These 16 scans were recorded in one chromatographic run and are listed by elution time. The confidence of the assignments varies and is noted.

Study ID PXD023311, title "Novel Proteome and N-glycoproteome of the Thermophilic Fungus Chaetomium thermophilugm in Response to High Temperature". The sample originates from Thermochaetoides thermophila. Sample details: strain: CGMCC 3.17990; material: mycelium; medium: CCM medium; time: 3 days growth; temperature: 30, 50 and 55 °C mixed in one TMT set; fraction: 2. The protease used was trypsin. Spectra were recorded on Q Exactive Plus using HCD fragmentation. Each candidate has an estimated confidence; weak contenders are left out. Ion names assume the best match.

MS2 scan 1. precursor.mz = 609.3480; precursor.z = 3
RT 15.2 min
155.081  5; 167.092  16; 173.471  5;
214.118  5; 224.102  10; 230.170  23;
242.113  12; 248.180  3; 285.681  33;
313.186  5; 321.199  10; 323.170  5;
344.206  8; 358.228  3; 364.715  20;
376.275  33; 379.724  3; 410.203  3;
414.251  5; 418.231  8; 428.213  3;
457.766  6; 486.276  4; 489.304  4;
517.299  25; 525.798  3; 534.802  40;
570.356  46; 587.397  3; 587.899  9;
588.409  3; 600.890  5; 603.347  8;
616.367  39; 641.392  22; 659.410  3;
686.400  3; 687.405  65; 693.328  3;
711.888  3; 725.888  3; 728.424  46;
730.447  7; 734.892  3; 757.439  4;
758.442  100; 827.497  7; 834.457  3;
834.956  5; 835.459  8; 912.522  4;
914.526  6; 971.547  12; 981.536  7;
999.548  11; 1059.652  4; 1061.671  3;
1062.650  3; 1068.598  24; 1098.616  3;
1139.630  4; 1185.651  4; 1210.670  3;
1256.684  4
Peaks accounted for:
- b6, 758.442
- b5, 687.405
- y4, 728.424
- y2, 570.356
- y8²⁺, 534.802
- b4, 616.367
- y2²⁺, 285.681
- y1, 376.275
- b3, 517.299
- y8, 1068.598
- whole tag, 230.170
- y3, 641.392
- y4²⁺, 364.715
- y7, 971.547
- internal-PGS, 242.113
- b9, 999.548
- y3²⁺, 321.199
- internal-PGS-H2O, 224.102
- b2, 418.231
- precursor-H2O³⁺, 603.347
- y5, 827.497
- b9-H2O, 981.536
- a6, 730.447
- y6, 914.526
- y6²⁺, 457.766
- y5²⁺, 414.251
- internal-PG, 155.081
- b11, 1185.651
- b8, 912.522
- b12, 1256.684
- a3, 489.304
- y7²⁺, 486.276
- y9, 1139.630
- b10, 1098.616
- y10, 1210.670
- y8-H2O²⁺, 525.798
- internal-PGSVS, 428.213
- b13²⁺, 725.888
- a5, 659.410
Top hit: [+229.1629]-GMVVAAPGSVSAH[+57.0215]K[+229.1629] - 90%
Protein: Elongation factor Tu (CTHT_0065730, G0SGB5); Taxon: Chaetomium thermophilum; Precursor neutral mass: 1825.022 Da

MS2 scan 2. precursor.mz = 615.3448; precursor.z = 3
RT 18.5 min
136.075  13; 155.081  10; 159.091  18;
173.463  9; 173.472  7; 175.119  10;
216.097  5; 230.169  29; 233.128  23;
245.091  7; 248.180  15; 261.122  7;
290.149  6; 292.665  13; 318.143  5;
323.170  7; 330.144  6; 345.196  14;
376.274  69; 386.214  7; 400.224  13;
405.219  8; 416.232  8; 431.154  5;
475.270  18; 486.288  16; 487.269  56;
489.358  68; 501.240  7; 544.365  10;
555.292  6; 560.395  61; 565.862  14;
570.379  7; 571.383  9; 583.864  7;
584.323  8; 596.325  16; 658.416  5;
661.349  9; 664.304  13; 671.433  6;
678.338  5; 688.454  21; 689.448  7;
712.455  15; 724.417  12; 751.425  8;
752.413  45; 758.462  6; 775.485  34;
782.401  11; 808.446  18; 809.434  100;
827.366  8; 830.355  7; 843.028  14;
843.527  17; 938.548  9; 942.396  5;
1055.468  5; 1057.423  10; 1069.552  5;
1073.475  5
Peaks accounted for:
- b7, 809.434
- y1, 376.274
- y2, 489.358
- y3, 560.395
- b3, 487.269
- b6, 752.413
- y5, 775.485
- whole tag, 230.169
- internal-PY-CO, 233.128
- y4, 688.454
- b1, 345.196
- immonium Y, 136.075
- a6, 724.417
- internal-GP, 155.081
- y6, 938.548
- b4, 584.323
- b2, 416.232
- internal-PY, 261.122
- internal-PPAG, 323.170
- y4-NH3, 671.433
- y5-NH3, 758.462
- internal-SQ, 216.097
- b9, 1069.552
- internal-GPY, 318.143
Top hit: [+229.1629]-N[+0.9840]AAPPAGPYSQAIK[+229.1629] - 99%
Protein: Uncharacterized protein (CTHT_0059590, G0SET0); Taxon: Chaetomium thermophilum; Precursor neutral mass: 1843.013 Da

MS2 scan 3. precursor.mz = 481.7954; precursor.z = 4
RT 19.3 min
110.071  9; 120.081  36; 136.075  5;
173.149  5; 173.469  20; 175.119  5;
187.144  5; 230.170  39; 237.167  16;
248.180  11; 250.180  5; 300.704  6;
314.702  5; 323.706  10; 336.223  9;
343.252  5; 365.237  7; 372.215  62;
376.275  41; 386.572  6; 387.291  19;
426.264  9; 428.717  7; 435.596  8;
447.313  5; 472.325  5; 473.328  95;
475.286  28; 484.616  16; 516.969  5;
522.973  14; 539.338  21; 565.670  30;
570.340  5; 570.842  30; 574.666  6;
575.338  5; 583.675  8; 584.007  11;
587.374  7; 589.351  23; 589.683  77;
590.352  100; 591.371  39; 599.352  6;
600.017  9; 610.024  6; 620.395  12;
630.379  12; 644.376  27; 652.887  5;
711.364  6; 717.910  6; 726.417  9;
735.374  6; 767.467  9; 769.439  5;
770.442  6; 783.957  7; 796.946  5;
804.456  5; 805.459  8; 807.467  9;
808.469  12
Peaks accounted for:
- y2, 473.328
- y1, 376.275
- whole tag, 230.170
- immonium F, 120.081
- b5-NH3²⁺, 570.842
- b6-NH3²⁺, 644.376
- y2²⁺, 237.167
- b7³⁺, 484.616
- y3, 620.395
- b7²⁺, 726.417
- y4, 767.467
- b6³⁺, 435.596
- b7-NH3²⁺, 717.910
- b5³⁺, 386.572
- b1, 343.252
- b6²⁺, 652.887
- b2²⁺, 250.180
- b8³⁺, 516.969
- b3²⁺, 314.702
Top hit: [+229.1629]-LRED[+57.0215]K[+229.1629]FFPK[+229.1629] - 50%; alternatively [+229.1629]-LRE[+57.0215]DK[+229.1629]FFPK[+229.1629] - 15%; alternatively other - 35%
Positional isomers that this scan does not fully resolve.
Precursor neutral mass: 1923.152 Da

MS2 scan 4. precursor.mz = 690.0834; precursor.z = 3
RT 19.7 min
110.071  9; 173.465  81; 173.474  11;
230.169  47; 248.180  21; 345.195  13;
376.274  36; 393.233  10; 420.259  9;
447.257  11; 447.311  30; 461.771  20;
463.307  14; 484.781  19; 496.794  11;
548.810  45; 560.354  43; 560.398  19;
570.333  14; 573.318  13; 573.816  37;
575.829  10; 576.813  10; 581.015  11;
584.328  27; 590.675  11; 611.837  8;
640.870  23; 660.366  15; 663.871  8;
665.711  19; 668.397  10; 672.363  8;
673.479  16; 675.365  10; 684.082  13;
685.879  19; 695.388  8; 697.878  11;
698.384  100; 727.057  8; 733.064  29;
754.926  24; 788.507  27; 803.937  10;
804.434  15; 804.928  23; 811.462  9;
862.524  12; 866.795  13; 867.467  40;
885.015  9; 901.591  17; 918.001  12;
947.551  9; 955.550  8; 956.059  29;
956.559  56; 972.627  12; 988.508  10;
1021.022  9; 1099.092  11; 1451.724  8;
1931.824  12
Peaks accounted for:
- b8²⁺, 698.384
- whole tag, 230.169
- b5²⁺, 548.810
- y1, 376.274
- y2, 447.311
- b6²⁺, 584.328
- y5, 788.507
- b9²⁺, 754.926
- b7²⁺, 640.870
- y3, 560.398
- b4²⁺, 484.781
- y6, 901.591
- y4, 673.479
- b1, 345.195
- precursor-H2O³⁺, 684.082
- y11²⁺, 862.524
- y7, 972.627
- immonium H, 110.071
- b3²⁺, 420.259
- b10²⁺, 811.462
Top hit: [+229.1629]-DK[+229.1629]HEQALN[+0.9840]ILAK[+229.1629] - 99%
Protein: Major facilitator superfamily (MFS) profile domain-containing protein (CTHT_0057310, G0SCI1); Taxon: Chaetomium thermophilum; Precursor neutral mass: 2067.228 Da

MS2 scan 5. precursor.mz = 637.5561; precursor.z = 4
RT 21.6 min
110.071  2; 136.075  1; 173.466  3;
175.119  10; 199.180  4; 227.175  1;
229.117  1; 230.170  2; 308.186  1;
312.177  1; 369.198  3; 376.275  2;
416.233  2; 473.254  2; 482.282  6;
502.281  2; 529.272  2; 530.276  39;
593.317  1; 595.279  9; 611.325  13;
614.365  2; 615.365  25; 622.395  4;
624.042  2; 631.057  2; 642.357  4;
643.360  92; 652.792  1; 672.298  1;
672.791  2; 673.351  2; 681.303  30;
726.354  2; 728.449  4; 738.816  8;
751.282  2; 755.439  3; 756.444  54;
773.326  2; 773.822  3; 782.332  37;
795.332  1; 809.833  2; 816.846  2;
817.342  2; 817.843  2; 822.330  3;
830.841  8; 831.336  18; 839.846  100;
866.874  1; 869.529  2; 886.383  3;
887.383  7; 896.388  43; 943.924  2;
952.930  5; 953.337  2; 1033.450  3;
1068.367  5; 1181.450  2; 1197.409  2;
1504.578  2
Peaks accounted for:
- y14²⁺, 839.846
- b5, 643.360
- b6, 756.444
- y15²⁺, 896.388
- b4, 530.276
- y13²⁺, 782.332
- y11²⁺, 681.303
- a5, 615.365
- y14-NH3²⁺, 831.336
- y5, 611.325
- y1, 175.119
- y9²⁺, 595.279
- y12²⁺, 738.816
- y14-H2O²⁺, 830.841
- y15-H2O²⁺, 887.383
- y4, 482.282
- y16²⁺, 952.930
- a6, 728.449
- internal-IL-CO, 199.180
- y3, 369.198
- y8, 1033.450
- y13-NH3²⁺, 773.822
- y7, 886.383
- y13-H2O²⁺, 773.326
- y11-NH3²⁺, 672.791
- a4, 502.281
- immonium H, 110.071
- b3, 473.254
- b7, 869.529
- b2, 416.233
- whole tag, 230.170
- y16-H2O²⁺, 943.924
- y6, 726.354
- y11-H2O²⁺, 672.298
- y2, 312.177
- internal-LN[+0.9840], 229.117
- y5-H2O, 593.317
- internal-IL, 227.175
- y10²⁺, 652.792
Top hit: [+229.1629]-GEGGILLN[+0.9840]SDGDRFC[+57.0215]DELGHR - 90%
Protein: fumarate reductase (NADH) (CTHT_0054940, G0SBV6); Taxon: Chaetomium thermophilum; Precursor neutral mass: 2546.195 Da

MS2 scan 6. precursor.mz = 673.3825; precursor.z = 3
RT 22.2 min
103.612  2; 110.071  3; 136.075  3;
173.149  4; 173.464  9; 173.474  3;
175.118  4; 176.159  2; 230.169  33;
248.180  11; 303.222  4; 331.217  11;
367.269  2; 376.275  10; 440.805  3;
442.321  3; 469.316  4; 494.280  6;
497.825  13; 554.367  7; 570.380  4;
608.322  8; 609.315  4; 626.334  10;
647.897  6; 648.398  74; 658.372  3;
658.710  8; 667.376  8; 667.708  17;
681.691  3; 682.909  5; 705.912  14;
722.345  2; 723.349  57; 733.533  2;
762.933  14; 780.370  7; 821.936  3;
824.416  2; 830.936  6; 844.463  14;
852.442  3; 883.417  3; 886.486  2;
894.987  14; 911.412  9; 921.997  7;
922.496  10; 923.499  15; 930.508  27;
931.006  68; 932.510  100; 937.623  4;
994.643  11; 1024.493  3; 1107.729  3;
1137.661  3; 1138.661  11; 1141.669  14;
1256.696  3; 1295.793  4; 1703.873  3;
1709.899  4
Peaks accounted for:
- y8²⁺, 648.398
- b4, 723.349
- whole tag, 230.169
- precursor-NH3³⁺, 667.708
- y10²⁺, 762.933
- y9²⁺, 705.912
- y11²⁺, 844.463
- y5²⁺, 497.825
- b1, 331.217
- y5, 994.643
- y1, 376.275
- b6, 911.412
- precursor-H2O³⁺, 667.376
- b3, 608.322
- y6²⁺, 554.367
- b5, 780.370
- b2, 494.280
- y4, 937.623
- y8, 1295.793
- a1, 303.222
- y4²⁺, 469.316
- b7, 1024.493
- b11²⁺, 821.936
- y3²⁺, 440.805
- immonium Y, 136.075
- a6, 883.417
- y6, 1107.729
- y2, 733.533
- y2²⁺, 367.269
Top hit: [+229.1629]-TYNN[+0.9840]GMLGGFK[+229.1629]K[+229.1629] - 99%
Protein: Putative mitochondrial phosphate carrier protein (CTHT_0005820, G0RY88); Taxon: Chaetomium thermophilum; Precursor neutral mass: 2017.126 Da

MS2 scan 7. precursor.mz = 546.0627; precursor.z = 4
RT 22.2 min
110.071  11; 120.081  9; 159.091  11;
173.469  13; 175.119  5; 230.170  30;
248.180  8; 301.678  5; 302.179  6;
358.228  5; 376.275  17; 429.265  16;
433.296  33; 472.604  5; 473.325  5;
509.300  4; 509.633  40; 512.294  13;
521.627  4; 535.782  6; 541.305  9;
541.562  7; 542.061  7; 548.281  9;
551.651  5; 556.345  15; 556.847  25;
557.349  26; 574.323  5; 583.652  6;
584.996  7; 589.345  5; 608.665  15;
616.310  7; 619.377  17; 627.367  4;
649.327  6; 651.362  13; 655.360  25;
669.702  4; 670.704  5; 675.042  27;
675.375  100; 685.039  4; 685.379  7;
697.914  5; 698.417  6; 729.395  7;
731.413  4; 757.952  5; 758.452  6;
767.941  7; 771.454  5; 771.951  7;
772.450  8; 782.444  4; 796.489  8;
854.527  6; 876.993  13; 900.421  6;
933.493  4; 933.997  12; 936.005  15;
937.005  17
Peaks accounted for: none made
Top hit: no confident match
Precursor neutral mass: 2180.222 Da

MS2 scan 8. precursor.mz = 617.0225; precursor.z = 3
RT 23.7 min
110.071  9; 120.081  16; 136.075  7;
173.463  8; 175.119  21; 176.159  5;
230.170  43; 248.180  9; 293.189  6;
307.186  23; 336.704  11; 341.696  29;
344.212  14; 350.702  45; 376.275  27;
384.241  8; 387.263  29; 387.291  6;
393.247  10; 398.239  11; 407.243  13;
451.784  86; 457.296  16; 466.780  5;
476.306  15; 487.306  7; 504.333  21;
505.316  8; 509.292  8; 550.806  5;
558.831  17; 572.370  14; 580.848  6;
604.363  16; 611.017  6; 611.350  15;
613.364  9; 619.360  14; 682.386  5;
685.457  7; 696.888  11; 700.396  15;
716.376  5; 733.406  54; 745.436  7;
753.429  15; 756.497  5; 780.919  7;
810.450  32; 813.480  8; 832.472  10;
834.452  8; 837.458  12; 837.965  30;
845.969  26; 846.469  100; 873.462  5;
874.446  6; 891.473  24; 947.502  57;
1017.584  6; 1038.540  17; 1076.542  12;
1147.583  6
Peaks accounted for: none made
Top hit: not identified
Precursor neutral mass: 1848.046 Da

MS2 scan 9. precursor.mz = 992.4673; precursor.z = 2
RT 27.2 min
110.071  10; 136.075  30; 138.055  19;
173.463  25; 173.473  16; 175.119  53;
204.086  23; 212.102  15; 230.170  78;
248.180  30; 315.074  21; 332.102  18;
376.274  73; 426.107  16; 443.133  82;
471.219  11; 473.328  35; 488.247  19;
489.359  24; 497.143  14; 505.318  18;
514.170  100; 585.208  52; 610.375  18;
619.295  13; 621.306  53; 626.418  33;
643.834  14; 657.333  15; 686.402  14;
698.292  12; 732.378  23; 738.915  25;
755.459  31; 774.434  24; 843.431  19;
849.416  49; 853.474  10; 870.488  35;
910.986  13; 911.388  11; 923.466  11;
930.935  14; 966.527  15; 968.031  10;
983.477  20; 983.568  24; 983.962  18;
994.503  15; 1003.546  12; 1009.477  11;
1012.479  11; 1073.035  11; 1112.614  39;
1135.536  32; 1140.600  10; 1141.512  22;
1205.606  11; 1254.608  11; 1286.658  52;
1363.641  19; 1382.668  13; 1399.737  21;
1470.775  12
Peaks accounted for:
- whole tag, 230.170
- y1, 175.119
- b3, 621.306
- b5, 849.416
- y9, 1135.536
- immonium Y, 136.075
- b7, 1141.512
- precursor-H2O²⁺, 983.477
- y4, 488.247
- y7, 843.431
- y11, 1363.641
- precursor-NH3²⁺, 983.962
- b9, 1382.668
- b8, 1254.608
- b6, 1012.479
- y4-NH3, 471.219
Top hit: [+229.1629]-FEDLDYELQNPTDR - 90%
Protein: Carbamoyl phosphate synthase arginine-specific large chain, mitochondrial (CTHT_0009410, G0S0B3); Taxon: Chaetomium thermophilum; Precursor neutral mass: 1982.920 Da

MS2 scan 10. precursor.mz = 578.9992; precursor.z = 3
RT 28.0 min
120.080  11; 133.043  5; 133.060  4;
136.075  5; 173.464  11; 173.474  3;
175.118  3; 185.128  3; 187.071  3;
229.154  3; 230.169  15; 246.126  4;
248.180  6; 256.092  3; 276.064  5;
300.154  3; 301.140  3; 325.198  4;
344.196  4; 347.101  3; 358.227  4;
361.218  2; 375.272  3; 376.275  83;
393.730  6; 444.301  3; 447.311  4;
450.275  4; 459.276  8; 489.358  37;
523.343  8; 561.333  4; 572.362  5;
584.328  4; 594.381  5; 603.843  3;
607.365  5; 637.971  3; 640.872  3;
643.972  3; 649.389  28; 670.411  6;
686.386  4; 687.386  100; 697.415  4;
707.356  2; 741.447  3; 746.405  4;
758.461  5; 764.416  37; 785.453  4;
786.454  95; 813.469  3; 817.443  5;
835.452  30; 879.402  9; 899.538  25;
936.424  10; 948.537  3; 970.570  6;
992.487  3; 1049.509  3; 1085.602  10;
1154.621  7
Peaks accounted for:
- b4, 687.386
- b5, 786.454
- y1, 376.275
- y4, 764.416
- y2, 489.358
- y5, 835.452
- y3, 649.389
- b6, 899.538
- whole tag, 230.169
- b8, 1085.602
- b2, 459.276
- b7, 970.570
- immonium C(cam), 133.043
- b3, 572.362
- a5, 758.461
- internal-DC[+57.0215], 276.064
- y5-H2O, 817.443
- b1, 358.227
- y4-H2O, 746.405
- y3²⁺, 325.198
- internal-ADC[+57.0215], 347.101
- internal-LAD, 300.154
- internal-LA, 185.128
- y6, 948.537
- internal-AD, 187.071
Top hit: [+229.1629]-QTLDVLADC[+57.0215]IK[+229.1629] at M+1 - 99%
Protein: Uncharacterized protein (CTHT_0024470, G0S5E0); Taxon: Chaetomium thermophilum; Precursor neutral mass: 1733.976 Da (M+1 peak)

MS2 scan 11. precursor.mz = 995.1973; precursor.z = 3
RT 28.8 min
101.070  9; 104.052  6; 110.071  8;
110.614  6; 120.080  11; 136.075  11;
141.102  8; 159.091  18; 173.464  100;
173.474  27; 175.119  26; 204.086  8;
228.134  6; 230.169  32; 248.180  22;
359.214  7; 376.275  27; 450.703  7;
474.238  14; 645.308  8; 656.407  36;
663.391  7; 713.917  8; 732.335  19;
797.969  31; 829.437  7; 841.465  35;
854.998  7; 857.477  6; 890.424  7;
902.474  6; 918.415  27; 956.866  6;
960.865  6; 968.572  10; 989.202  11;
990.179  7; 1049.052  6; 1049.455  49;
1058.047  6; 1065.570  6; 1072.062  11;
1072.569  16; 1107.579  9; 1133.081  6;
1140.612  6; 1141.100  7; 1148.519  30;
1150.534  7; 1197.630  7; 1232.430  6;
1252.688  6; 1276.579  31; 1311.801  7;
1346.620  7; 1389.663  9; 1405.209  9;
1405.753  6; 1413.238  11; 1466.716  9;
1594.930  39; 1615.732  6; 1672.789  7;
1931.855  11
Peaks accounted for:
- b7, 1049.455
- y12, 1594.930
- y9²⁺, 656.407
- y7, 841.465
- whole tag, 230.169
- y12²⁺, 797.969
- b9, 1276.579
- b8, 1148.519
- b6, 918.415
- y1, 175.119
- b5, 732.335
- immonium W, 159.091
- b15²⁺ 13C, 1072.569
- b2, 474.238
- immonium Y, 136.075
- precursor-H2O³⁺, 989.202
- b15²⁺, 1072.062
- immonium Q, 101.070
- b10, 1389.663
- b4, 645.308
- immonium H, 110.071
- y10²⁺, 713.917
- b1, 359.214
- y9, 1311.801
- b13, 1672.789
- a6, 890.424
- internal-VQ, 228.134
- immonium M, 104.052
Top hit: [+229.1629]-EN[+0.9840]GNSWMVQIPADLK[+229.1629]PGHYVLR - 99%
Protein: lytic cellulose monooxygenase (C4-dehydrogenating) (CTHT_0025030, G0S5P8); Taxon: Chaetomium thermophilum; Precursor neutral mass: 2982.570 Da

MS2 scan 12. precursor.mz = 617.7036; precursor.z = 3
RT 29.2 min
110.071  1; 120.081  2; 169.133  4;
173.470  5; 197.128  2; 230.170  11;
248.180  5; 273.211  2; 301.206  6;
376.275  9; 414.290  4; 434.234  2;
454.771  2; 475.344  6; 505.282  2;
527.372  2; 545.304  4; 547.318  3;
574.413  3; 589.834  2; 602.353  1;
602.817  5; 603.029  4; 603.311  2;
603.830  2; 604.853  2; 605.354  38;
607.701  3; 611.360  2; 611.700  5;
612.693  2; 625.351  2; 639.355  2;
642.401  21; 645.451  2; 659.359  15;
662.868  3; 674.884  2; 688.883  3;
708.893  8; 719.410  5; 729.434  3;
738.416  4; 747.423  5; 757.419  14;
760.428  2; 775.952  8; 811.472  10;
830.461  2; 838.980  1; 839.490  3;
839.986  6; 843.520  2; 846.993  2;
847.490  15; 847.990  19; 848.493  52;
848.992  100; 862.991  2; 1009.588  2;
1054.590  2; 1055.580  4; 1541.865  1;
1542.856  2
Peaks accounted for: none made
Top hit: unassigned
Precursor neutral mass: 1850.089 Da

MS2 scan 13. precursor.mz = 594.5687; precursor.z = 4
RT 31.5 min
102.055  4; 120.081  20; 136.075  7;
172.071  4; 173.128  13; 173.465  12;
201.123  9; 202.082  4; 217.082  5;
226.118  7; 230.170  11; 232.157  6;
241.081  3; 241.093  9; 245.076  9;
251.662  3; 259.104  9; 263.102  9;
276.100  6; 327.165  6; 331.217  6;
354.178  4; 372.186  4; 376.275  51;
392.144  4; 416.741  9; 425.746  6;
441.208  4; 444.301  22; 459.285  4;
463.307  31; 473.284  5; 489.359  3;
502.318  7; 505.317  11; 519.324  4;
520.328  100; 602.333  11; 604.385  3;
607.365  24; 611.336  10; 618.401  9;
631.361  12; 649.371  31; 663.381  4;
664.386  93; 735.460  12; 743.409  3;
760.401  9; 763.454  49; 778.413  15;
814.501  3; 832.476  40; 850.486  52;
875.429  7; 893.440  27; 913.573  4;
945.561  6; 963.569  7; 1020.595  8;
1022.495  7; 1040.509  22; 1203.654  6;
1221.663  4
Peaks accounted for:
- y3, 520.328
- b4, 664.386
- b6, 850.486
- y1, 376.275
- b5, 763.454
- b6-H2O, 832.476
- y4, 649.371
- y2, 463.307
- y6, 893.440
- b3, 607.365
- y7, 1040.509
- b2, 444.301
- immonium F, 120.081
- y5, 778.413
- internal-SI-CO, 173.128
- a5, 735.460
- y4-H2O, 631.361
- whole tag, 230.170
- internal-SI, 201.123
- internal-GNS, 259.104
- internal-DE, 245.076
- internal-FD, 263.102
- internal-GNS-H2O, 241.093
- y5-H2O, 760.401
- b8, 1020.595
- y6-H2O, 875.429
- immonium Y, 136.075
- y7-H2O, 1022.495
- b7, 963.569
- y3-H2O, 502.318
- b10-H2O, 1203.654
- y2²⁺, 232.157
- b7-H2O, 945.561
- b1, 331.217
- internal-DE-CO, 217.082
- immonium E, 102.055
- internal-FDE, 392.144
- internal-SIGN, 372.186
- internal-NS, 202.082
- b10, 1221.663
- internal-GN, 172.071
- y3-H2O²⁺, 251.662
Top hit: [+229.1629]-TLYGVSIGNSLFDEEGSK[+229.1629] at M+1 - 99%
Protein: Phosphoglycerate kinase (CTHT_0037370, G0S7X8); Taxon: Chaetomium thermophilum; Precursor neutral mass: 2374.246 Da (M+1 peak)

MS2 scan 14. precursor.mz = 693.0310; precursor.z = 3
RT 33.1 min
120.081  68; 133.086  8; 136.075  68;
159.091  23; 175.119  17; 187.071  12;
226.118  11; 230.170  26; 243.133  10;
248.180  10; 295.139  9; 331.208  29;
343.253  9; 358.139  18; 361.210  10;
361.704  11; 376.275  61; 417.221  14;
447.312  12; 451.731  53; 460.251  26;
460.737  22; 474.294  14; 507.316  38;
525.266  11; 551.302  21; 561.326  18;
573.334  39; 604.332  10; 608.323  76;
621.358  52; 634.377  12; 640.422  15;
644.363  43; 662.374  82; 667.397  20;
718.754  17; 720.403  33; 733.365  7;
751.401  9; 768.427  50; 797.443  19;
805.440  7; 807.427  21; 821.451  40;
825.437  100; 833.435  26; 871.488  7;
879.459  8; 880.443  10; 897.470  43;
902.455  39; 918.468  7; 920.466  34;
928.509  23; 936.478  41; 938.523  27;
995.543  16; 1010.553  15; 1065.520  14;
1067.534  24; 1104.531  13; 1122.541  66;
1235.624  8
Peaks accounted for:
- b4, 608.323
- immonium F, 120.081
- y1, 376.275
- y3, 621.358
- y4, 768.427
- y5, 897.470
- b7-H2O, 902.455
- y2, 507.316
- b7, 920.466
- whole tag, 230.170
- b6, 833.435
- b8, 1067.534
- b3, 551.302
- y6, 1010.553
- y5-NH3, 880.443
- y3-NH3, 604.332
- y4-NH3, 751.401
- y5-H2O, 879.459
- a6, 805.440
Top hit: [+229.1629]-SSFGPQSFLEFNMK[+229.1629] - 99%
Protein: NAD(P)H-dependent D-xylose reductase-like protein (CTHT_0056950, G0SCE7); Taxon: Chaetomium thermophilum; Precursor neutral mass: 2076.071 Da; Peptide ends: one end was not made by the enzyme

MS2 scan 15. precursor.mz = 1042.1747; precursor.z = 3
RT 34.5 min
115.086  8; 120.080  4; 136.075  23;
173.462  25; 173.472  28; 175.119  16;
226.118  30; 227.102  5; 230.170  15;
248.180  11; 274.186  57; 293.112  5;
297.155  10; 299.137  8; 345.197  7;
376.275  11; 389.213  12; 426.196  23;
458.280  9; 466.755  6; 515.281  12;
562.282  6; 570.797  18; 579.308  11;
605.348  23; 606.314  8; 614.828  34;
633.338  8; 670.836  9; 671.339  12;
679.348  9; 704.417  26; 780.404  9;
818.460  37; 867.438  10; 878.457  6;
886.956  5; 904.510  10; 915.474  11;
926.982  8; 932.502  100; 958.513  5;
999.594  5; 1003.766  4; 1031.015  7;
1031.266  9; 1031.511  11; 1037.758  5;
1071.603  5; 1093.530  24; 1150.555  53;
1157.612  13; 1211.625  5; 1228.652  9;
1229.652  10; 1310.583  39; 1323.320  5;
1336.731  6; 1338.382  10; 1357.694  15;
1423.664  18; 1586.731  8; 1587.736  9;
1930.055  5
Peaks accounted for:
- b6, 932.502
- y2, 274.186
- b5, 818.460
- internal-PQ, 226.118
- b4, 704.417
- internal-PQAE, 426.196
- b3, 605.348
- immonium Y, 136.075
- y1, 175.119
- b10, 1357.694
- whole tag, 230.170
- b8, 1157.612
- y3, 389.213
- b6-NH3, 915.474
- internal-PQA, 297.155
- a6, 904.510
- y7, 867.438
- b9 13C, 1229.652
- b9, 1228.652
- y6, 780.404
- b2, 458.280
- y5, 633.338
- b1, 345.197
- b9-NH3, 1211.625
- internal-EY, 293.112
- immonium F, 120.080
Top hit: [+229.1629]-DLFVNNPQAEYYIC[+57.0215]GP[+15.9949]ESFMIDVR at M+2 - 70%; alternatively [+229.1629]-DLFVNNP[+15.9949]QAEYYIC[+57.0215]GPESFMIDVR at M+2 - 20%
Positional isomers that this scan does not fully resolve.
Protein: nitric oxide dioxygenase (CTHT_0019520, G0S336); Taxon: Chaetomium thermophilum; Precursor neutral mass: 3123.502 Da (M+2 peak)

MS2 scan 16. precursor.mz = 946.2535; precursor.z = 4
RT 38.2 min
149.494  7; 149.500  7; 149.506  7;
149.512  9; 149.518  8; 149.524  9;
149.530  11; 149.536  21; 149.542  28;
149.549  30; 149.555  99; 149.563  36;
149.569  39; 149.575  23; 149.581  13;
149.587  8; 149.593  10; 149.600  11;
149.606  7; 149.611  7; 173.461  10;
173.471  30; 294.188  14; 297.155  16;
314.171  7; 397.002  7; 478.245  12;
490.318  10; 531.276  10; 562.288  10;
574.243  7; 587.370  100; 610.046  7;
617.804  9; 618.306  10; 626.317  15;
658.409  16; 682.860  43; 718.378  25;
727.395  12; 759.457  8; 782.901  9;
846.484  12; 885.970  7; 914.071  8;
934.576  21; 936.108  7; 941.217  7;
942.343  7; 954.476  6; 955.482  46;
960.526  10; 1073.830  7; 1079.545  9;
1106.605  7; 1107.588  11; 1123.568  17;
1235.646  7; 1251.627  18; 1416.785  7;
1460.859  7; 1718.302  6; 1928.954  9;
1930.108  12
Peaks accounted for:
- y4, 587.370
- b6, 955.482
- b9, 1251.627
- b8, 1123.568
- y5, 658.409
- internal-PAQ, 297.155
- y4²⁺, 294.188
- b4, 727.395
- y7, 846.484
- y9, 1107.588
- y8, 960.526
- y3, 490.318
- b2, 531.276
- y6, 759.457
- y10, 1235.646
- internal-LAE, 314.171
Top hit: [+229.1629]-DWPVNNPAQLAEVLSALEAVQAQFNSTAPGGK[+229.1629] at M+1 - 90%
Protein: Catalase-peroxidase (katG, G0SFS6); Taxon: Chaetomium thermophilum; Precursor neutral mass: 3780.985 Da (M+1 peak)